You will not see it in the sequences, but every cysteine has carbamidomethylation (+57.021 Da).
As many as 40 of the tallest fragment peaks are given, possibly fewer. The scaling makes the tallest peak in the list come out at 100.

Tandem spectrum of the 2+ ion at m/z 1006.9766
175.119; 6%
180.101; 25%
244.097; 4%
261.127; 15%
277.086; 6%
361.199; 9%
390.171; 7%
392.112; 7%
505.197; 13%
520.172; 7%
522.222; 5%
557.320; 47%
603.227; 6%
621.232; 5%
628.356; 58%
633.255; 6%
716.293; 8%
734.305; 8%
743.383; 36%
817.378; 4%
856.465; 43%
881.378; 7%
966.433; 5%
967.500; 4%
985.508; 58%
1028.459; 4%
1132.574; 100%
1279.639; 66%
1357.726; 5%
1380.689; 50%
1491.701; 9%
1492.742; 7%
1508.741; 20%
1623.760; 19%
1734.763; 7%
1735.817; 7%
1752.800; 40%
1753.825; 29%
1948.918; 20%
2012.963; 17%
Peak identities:
- y1+, 175.119
- b2+, 261.127
- int M[+15.9949]E, 277.086
- y2+, 361.199
- b3+, 390.171
- int M[+15.9949]ED, 392.112
- b4+, 505.197
- int M[+15.9949]EDQ, 520.172
- y4+, 557.320
- y5+, 628.356
- b5+, 633.255
- b6-H2O+, 716.293
- b6+, 734.305
- y6+, 743.383
- b7-CH4SO+, 817.378
- y7+, 856.465
- b7+, 881.378
- y8-H2O+, 967.500
- y8+, 985.508
- y9+, 1132.574
- y10+, 1279.639
- y11+, 1380.689
- y12-NH3+, 1491.701
- y12+, 1508.741
- y13+, 1623.760
- y14-NH3+, 1735.817
- y14+, 1752.800
Putative peptide: IM[+15.9949]EDQTFFELDAPVWR (0.99)
Mods: oxidation on M2
Chemical formula: C92H133N21O28S
Theoretical neutral mass: 2011.9350 Da
Mass error: +1.8 ppm
Explained intensity: 83%
Cleavages seen: 13 of 15
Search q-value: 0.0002
Organism: Drosophila melanogaster
Measured neutral mass: 2011.939 Da
Stretches of unproven order: I1-M2, P13-V14

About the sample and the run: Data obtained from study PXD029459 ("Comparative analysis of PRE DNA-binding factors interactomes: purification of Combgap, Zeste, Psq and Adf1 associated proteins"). The sample comes from Drosophila melanogaster. The sample: strain: S2 cells; material: nuclear extract; extract: immunoprecipitation eluate. The digest was prepared with trypsin. Instrument | Orbitrap Fusion Lumos.